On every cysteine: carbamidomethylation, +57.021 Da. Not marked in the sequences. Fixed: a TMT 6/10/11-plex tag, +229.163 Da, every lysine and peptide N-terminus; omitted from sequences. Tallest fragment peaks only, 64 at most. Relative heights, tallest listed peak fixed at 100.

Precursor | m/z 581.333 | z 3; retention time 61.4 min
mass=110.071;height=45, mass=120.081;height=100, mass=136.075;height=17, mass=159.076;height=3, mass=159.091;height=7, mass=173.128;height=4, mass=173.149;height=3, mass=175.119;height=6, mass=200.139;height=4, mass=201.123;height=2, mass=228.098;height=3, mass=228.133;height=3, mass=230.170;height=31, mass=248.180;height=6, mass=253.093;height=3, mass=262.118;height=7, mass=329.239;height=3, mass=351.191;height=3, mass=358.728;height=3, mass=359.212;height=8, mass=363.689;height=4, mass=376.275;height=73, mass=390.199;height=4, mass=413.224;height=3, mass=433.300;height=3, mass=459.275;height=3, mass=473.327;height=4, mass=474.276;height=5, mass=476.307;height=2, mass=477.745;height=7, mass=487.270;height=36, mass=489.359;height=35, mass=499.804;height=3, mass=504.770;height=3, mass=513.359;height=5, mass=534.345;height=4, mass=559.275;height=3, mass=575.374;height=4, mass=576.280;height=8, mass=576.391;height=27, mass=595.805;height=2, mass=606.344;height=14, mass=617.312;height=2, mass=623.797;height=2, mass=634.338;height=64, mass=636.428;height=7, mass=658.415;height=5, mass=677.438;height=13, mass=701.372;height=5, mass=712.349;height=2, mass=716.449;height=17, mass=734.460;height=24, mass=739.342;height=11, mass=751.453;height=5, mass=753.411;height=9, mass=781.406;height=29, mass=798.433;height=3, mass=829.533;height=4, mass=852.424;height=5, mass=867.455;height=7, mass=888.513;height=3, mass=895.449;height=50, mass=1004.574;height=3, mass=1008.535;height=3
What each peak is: 120.08 imm F; 159.08 int. GT; 173.13 int. SI-CO; 200.14 int. NL-CO; 201.12 int. SI; 228.13 int. NL; 230.17 cleaved tag; 262.12 int. FN; 358.73 y5-H2O(2+); 359.21 b1; 376.28 y1; 459.28 a2; 487.27 b2; 489.36 y2; 576.39 y3; 606.34 a3; 617.31 b3-NH3; 634.34 b3; 677.44 y4; 716.45 y5-H2O; 734.46 y5; 753.41 a4; 781.41 b4; 829.53 y6-H2O; 867.46 a5; 895.45 b5; 1008.54 b6
Best hit: EQFFNLGTSIK
How sure: 99%
PTMs: only the fixed ones
Monoisotopic mass: 1740.9816 Da
Bond coverage: 10 of 10
Species: Mus musculus

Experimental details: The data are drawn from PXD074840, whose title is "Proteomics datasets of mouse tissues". The analysed material came from Mus musculus. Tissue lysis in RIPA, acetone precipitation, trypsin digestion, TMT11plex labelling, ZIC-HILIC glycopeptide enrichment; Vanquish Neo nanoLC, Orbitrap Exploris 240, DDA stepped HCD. Sample details: strain: C57BL/6N; sex: male and female mixed in TMT set. Proteolysis: trypsin. Instrument used: Orbitrap Exploris 240. Fragmentation used: HCD.